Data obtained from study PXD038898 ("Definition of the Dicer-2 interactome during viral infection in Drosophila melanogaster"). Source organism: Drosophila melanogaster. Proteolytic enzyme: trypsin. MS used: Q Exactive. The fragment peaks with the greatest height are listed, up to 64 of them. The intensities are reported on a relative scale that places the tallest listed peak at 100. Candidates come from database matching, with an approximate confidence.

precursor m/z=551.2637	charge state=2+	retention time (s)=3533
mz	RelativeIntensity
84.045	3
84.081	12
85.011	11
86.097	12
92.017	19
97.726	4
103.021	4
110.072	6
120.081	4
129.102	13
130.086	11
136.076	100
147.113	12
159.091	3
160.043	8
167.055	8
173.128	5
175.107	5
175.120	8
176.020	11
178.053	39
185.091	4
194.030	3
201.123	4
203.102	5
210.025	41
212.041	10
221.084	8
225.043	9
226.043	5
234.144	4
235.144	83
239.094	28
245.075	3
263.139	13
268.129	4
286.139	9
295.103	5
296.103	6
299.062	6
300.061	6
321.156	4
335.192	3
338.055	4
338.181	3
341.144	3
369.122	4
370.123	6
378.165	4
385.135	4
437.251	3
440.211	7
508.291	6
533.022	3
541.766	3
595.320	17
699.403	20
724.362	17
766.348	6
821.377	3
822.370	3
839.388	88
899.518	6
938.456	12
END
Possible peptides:
- YVDESAVYR (confidence 99%)
Mods: none; Elemental formula: C49H72N12O17; Calculated mass: 1100.5138 Da; Explained intensity: 47%; Backbone bonds with an ion: 8 of 8; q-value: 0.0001; Taxon: Drosophila melanogaster; Order not fixed by the main ion series: none
Marked peaks: 84.045 is Imm-E-H2O; 136.076 is Imm-Y; 175.120 is y1; 235.144 is a2; 245.075 is DE internal; 263.139 is b2; 321.156 is y2-NH3; 338.181 is y2; 378.165 is b3; 437.251 is y3; 508.291 is y4; 595.320 is y5; 724.362 is y6; 821.377 is y7-H2O; 822.370 is y7-NH3; 839.388 is y7; 938.456 is y8